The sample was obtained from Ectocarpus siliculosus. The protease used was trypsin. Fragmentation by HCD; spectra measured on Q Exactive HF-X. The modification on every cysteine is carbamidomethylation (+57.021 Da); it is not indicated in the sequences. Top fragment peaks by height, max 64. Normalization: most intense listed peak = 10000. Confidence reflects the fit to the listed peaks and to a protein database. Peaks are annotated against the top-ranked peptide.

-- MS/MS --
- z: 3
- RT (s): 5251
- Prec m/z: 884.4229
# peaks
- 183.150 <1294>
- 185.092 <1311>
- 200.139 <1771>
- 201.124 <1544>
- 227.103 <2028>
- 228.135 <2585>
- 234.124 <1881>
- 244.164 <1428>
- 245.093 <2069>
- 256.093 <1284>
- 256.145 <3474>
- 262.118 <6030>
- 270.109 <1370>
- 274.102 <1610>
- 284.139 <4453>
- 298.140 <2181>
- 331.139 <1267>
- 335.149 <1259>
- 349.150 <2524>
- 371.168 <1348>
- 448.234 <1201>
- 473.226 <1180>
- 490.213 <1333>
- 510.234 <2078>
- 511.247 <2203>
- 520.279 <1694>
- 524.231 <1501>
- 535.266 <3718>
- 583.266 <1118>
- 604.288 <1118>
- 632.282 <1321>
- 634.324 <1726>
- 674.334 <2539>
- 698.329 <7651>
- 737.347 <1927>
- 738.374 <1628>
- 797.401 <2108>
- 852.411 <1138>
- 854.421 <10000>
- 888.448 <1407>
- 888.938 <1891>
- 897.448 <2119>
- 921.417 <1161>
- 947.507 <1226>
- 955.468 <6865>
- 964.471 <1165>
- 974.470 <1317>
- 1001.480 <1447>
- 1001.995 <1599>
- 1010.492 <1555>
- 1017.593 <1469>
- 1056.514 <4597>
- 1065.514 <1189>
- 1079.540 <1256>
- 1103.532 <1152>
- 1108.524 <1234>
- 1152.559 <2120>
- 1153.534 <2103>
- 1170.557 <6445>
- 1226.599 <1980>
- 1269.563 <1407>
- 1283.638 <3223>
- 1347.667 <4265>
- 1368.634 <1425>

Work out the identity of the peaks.
* 185.092 = int(SP)
* 200.139 = int(LN-CO)
* 201.124 = int(SL)
* 227.103 = int(PE)
* 228.135 = int(LN)
* 234.124 = a2
* 245.093 = b2-NH3
* 256.145 = int(PW-CO)
* 262.118 = b2
* 284.139 = int(PW)
* 298.140 = int(EPA)
* 331.139 = b3-H2O
* 335.149 = y2
* 349.150 = b3
* 371.168 = int(SPW)
* 448.234 = y3
* 510.234 = int(PWPE)
* 524.231 = int(PEPAE)
* 535.266 = y4
* 604.288 = a5
* 632.282 = b5
* 698.329 = y5
* 797.401 = y6
* 854.421 = y7
* 888.448 = y17-H2O++
* 888.938 = y17-NH3++
* 897.448 = y17++
* 955.468 = y8
* 1001.480 = y19-H2O++
* 1010.492 = y19++
* 1056.514 = y9
* 1103.532 = y20++
* 1153.534 = y10-NH3
* 1170.557 = y10
* 1269.563 = b12
* 1283.638 = y11
* 1368.634 = b13

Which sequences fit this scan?
NFSPWPEPAEGGVLNTTGVYSLCR
ID confidence: firm
Not ruled out: none

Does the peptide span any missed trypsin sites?
Zero.